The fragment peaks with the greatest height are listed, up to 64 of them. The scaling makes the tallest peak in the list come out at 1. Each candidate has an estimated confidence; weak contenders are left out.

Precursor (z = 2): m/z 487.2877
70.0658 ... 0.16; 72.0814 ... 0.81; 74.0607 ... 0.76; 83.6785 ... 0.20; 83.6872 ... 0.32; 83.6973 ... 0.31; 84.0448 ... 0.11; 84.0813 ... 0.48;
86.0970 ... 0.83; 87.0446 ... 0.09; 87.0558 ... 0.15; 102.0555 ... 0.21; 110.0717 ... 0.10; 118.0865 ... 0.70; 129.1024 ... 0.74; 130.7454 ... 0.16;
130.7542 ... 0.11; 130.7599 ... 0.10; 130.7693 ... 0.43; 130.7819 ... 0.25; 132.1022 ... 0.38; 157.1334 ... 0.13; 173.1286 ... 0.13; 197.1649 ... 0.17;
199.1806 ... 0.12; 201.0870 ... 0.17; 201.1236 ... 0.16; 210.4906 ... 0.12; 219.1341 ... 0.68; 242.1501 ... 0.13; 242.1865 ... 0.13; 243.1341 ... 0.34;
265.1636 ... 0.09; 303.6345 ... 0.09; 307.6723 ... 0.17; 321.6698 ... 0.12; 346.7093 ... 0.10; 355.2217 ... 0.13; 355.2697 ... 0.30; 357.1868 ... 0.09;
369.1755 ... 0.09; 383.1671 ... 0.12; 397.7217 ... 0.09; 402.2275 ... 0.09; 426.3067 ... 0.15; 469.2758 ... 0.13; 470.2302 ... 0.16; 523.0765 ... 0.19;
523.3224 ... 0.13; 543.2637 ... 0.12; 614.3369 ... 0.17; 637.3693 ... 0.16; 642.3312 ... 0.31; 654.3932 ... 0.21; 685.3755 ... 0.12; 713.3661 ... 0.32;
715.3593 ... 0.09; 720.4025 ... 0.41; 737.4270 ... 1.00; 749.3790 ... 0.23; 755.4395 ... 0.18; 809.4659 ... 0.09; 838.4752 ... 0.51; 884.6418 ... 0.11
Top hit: KLIANNTTV [medium, 80%] / LKLANNTTV [very low, 15%]
Neutral mass: 972.561 Da
Interpreted peaks, taking the likeliest candidate: 72.0814 -> Imm-V, 74.0607 -> Imm-T, 84.0813 -> Imm-K-NH3, 86.0970 -> Imm-L/I, 87.0558 -> Imm-N, 118.0865 -> y1, 201.1236 -> y2-H2O, 219.1341 -> y2, 242.1865 -> b2, 355.2697 -> b3, 426.3067 -> b4, 523.3224 -> b5-NH3, 637.3693 -> b6-NH3, 654.3932 -> b6, 715.3593 -> y7-NH3, 737.4270 -> b7-H2O, 755.4395 -> b7, 838.4752 -> b8-H2O

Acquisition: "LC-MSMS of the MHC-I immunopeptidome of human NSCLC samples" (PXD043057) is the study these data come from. Species: Homo sapiens. Proteogenomic study of the MHC class I immunopeptidome of primary non-small cell lung cancer tumors, using sample-specific RNA-seq databases to identify MHC I-associated peptides and classify them as mutated or unmutated tumor antigens. All runs are tumor samples from individual patients, some injected twice, with no treatment or control groups. Recorded for this sample: material: lung tumor tissue; clinical group: non-small cell lung carcinoma; extract: MHC class I immunoprecipitation (W6/32), eluted peptides. Digestion: none; peptides measured without protease treatment. The instrument in this experiment was orbitrap.